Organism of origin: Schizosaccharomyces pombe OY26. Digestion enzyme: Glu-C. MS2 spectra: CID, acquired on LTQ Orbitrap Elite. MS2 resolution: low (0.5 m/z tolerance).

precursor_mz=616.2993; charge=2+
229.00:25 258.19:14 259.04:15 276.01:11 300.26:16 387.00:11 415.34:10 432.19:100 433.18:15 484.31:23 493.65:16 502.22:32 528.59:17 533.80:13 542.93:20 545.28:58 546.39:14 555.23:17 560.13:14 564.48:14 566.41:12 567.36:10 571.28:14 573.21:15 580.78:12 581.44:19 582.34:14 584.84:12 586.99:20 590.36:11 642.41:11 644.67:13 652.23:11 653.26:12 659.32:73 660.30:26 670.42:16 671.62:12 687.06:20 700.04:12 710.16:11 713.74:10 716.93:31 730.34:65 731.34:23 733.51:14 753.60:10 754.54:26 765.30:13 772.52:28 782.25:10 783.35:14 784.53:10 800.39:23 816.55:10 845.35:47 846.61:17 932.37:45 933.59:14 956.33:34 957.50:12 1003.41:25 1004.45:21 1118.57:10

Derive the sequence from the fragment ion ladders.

The precursor at m/z 616.2993, charge 2+, has a neutral mass of 1230.584 Da.

The y-ion series, read from the C-terminus, with a start of 19.018 (water plus a proton):
y2 276.01: +256.99 = a gap that could be A + W, or C(+57.02) + P, or E + K/Q, or R + T
y3 432.19: +156.18 = R
y4 545.28: +113.09 = L/I
y5 659.32: +114.04 = N
y6 730.34: +71.02 = A
y7 845.35: +115.01 = D
y8 932.37: +87.02 = S
y9 1003.41: +71.04 = A
y10 1118.57: +115.16 = D
Whole peptide (MH+) minus the last y ion: 113.02 = L/I

b ladder (N-terminus first), start = proton (1.007):
b2 229.00: +227.99 = a gap that could be D + L/I, or E + V, or M + P, or N + N
b4 387.00: +158.00 = a gap that could be A + S, or G + T
b5 502.22: +115.22 = D
b6 573.21: +70.99 = A
b8 800.39: +227.18 = a gap that could be A + R, or K/Q + V, or L/I + N
b9 956.33: +155.94 = R
What is left from the last b ion to MH+ less water: 257.25 = a gap that could be A + W, or C(+57.02) + P, or E + K/Q, or R + T

These singly charged ions give only part of the sequence: LDASDANLR<256.99>. Any L could be I.

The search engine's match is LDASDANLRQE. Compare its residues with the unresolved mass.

QE weighs 257.101, for the gap of 256.99.
Whole peptide: calculated 1230.584 Da, measured 1230.584.

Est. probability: 99%
What each peak is:
ion	m/z
y2 +QE	276.01
y3 +R	432.19
y4 +L	545.28
y5 +N	659.32
y6 +A	730.34
y7 +D	845.35
y8 +S	932.37
y9 +A	1003.41
y10 +D	1118.57
b2 +LD	229.00
b4 +AS	387.00
b5 +D	502.22
b6 +A	573.21
b8 +NL	800.39
b9 +R	956.33
y2-NH3	259.04
b6-H2O	555.23
b8-H2O	782.25
b8-NH3	783.35
y3 M+1	433.18
y4 M+1	546.39
y5 M+1	660.30
y6 M+1	731.34
b9 M+1	957.50